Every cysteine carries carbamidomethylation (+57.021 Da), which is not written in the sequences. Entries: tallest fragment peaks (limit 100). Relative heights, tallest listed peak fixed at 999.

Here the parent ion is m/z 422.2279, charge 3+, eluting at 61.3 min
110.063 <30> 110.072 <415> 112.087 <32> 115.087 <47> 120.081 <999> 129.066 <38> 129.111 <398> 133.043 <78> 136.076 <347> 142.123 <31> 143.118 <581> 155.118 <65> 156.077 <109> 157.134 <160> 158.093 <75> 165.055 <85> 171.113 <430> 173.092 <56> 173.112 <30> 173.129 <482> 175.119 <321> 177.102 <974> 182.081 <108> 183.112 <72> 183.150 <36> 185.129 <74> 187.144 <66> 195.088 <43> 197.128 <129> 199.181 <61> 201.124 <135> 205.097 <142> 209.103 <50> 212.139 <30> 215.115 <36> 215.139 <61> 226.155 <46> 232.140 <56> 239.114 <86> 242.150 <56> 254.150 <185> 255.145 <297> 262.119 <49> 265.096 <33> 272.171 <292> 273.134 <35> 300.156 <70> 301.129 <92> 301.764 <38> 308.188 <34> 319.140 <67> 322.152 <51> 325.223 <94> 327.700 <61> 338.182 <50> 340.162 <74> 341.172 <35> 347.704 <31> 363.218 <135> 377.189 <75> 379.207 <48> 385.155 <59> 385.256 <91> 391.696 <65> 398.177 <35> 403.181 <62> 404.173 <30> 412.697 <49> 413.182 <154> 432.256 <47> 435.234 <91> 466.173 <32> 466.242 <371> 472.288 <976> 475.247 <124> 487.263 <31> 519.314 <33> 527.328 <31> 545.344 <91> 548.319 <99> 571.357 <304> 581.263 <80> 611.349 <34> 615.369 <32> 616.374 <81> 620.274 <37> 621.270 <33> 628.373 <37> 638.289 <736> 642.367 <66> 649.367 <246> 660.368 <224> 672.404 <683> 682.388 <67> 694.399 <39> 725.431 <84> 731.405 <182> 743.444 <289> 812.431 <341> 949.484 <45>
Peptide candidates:
* ITTHYTIYPR, 99%
Modified residues: none
Molecular formula: C59H89N15O16
Precursor mass error: +0.6 ppm
Matched intensity: 23%
Cleavages seen: 8 of 9
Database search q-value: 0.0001
Taxon: Homo sapiens
Precursor neutral mass: 1263.662 Da
Order taken from the database: I1-T2
Marked peaks:
110.072 imm(H)
466.242 y7-H2O(2+)
136.076 imm(Y)
812.431 y6
175.119 y1
255.145 y2-NH3
272.171 y2
649.367 y5
197.128 b2-H2O
475.247 y7(2+)
548.319 y4
435.234 y3
158.093 y1-NH3
340.162 int TTH
187.144 a2
215.139 b2
322.152 int TTH-H2O
949.484 y7
112.087 imm(R-NH3)

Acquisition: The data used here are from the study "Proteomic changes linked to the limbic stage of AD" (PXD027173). Source organism: Homo sapiens. Cryostat sections lysed in SDS/DTT, alkylated, ethanol precipitated; lysines chemically acetylated with NAS-d3 for global/acetylome, or Fe(III)-IMAC phosphopeptide enrichment; tryptic digestion; nanoLC C18 on Q Exactive HF-X, top20 or top15 DDA. Recorded for this sample: material: brain tissue, entorhinal cortex; clinical group: Alzheimer's disease (Braak stage III-IV); extract: NAS-d3 chemical acetylation, unenriched peptides (global proteome and acetylome). Digestion enzyme: trypsin. Ions fragmented via HCD.